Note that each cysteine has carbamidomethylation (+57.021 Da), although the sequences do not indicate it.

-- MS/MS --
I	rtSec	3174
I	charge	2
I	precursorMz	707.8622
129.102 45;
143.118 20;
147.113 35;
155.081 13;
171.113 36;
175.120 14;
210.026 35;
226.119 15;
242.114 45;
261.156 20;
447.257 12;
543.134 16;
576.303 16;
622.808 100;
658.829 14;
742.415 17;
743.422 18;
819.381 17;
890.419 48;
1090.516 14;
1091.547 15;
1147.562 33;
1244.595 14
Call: VAPGSLANEESVNK (prob. 0.99)
Mods: none
Precursor error: -0.1 ppm
Cleavages seen: 8 of 13
Peak labels: 129.102 y1-H2O, 143.118 a2, 147.113 y1, 155.081 int. PG, 171.113 b2, 226.119 int. APG, 242.114 int. PGS, 261.156 y2, 447.257 y4, 576.303 y5, 622.808 y12++, 819.381 y7, 890.419 y8, 1147.562 y11, 1244.595 y12

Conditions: Proteolysis: trypsin. Instrument = Q Exactive.